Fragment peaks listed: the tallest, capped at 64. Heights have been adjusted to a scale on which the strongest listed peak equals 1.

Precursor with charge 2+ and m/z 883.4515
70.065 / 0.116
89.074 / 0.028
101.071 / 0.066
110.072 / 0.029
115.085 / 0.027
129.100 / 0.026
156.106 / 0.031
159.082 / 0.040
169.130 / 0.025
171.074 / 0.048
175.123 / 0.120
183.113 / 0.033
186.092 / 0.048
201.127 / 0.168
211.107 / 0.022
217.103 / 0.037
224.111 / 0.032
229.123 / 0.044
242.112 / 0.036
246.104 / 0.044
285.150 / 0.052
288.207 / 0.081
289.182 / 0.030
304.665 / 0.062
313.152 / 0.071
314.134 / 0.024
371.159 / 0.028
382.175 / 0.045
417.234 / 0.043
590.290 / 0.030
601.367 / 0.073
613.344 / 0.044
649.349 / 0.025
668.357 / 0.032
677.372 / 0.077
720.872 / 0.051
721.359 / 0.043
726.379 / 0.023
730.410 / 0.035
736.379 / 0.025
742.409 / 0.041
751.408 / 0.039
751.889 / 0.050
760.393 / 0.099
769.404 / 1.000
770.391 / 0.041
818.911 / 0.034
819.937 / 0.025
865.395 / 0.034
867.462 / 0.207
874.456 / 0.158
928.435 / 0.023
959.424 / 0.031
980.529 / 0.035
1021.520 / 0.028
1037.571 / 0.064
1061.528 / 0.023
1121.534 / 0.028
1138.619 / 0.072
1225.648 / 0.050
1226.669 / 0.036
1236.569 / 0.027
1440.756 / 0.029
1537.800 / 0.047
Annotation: 175.12 (y1); 288.21 (y2); 417.23 (y3); 601.37 (y5); 730.41 (y6); 867.46 (y7); 980.53 (y8); 1037.57 (y9); 1138.62 (y10); 1225.65 (y11); 613.34 (y11²⁺); 677.37 (y13²⁺); 1440.76 (y14); 720.87 (y14²⁺); 1537.80 (y15); 769.40 (y15²⁺); 818.91 (y16²⁺); 229.12 (b2); 1236.57 (b13); 668.36 (y13-H2O²⁺); 760.39 (y15-H2O²⁺); 211.11 (b2-H2O); 201.13 (a2); 874.46 (precursor-H2O²⁺); 242.11 (internal-PSG); 246.10 (internal-STG); 313.15 (internal-PSGA); 70.07 (immonium P); 110.07 (immonium H); 1226.67 (y11 iso1)
Candidate: EVPSGASTGIHEALELR (confidence 99%)
Precursor mass error: -6.9 ppm
Explained intensity: 71%
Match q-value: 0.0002
Source protein: Enolase (LOC552678, A0A7M7SRI2)
Residues: 35-51
Measured neutral mass: 1764.888 Da
Termini: one end was not made by the enzyme
Residues whose order the peaks leave open: G5-A6

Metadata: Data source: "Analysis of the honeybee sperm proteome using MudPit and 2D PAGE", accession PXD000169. Species: Apis mellifera. Semen from mature males pooled, sperm pelleted by repeated centrifugation in Hayes solution; trypsin digestion; MudPIT: strong cation exchange then C18 reverse-phase HPLC on Agilent QTOF; 2D PAGE spots on C18 with Agilent ion trap. Conditions of this sample: material: sperm; time: adult male, 2-3 weeks after emergence; method: MudPIT, strong cation exchange then C18, Agilent QTOF. The protease here was trypsin.